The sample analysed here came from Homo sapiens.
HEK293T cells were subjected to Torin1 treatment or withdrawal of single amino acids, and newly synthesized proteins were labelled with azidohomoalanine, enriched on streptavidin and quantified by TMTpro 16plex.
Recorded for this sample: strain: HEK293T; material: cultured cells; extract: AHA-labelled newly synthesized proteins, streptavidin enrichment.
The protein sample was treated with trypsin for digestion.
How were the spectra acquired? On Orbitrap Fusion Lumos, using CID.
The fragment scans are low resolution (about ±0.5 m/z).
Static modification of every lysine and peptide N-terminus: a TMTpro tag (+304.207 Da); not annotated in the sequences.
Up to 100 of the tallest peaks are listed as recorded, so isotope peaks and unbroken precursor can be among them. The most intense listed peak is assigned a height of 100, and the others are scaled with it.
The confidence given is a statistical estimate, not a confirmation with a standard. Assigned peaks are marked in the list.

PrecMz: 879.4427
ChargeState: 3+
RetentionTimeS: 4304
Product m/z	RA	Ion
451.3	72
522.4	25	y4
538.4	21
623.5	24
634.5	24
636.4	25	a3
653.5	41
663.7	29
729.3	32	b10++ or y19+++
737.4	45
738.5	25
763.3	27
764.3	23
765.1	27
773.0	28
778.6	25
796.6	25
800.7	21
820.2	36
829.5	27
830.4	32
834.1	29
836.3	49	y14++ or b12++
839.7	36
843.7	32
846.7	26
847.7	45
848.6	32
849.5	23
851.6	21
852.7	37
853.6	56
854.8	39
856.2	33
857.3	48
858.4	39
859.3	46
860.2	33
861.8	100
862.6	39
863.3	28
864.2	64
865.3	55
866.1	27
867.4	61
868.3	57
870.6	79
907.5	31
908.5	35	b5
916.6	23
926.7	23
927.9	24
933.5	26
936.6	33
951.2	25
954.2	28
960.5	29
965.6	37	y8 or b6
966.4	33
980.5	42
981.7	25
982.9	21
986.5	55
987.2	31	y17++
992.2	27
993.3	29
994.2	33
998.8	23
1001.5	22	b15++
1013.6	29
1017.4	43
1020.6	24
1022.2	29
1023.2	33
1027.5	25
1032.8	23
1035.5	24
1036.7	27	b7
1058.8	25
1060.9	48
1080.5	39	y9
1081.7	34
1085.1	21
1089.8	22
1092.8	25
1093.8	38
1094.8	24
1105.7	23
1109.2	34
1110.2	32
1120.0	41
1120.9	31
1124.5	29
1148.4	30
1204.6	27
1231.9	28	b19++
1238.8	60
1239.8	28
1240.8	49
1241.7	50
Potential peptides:
  FVLQ[Deamidated]DGAHHM[Oxidation]VDSNEISFIR (confidence 35%)
  FVLQ[Deamidated]DGAHH[Oxidation]MVDSNEISFIR (confidence 15%)
  FVLQ[Deamidated]DGAH[Oxidation]HMVDSNEISFIR (confidence 15%)
  FVLQDGAHHM[Oxidation]VDSN[Deamidated]EISFIR (confidence 10%)
Observed mass: 2635.306 Da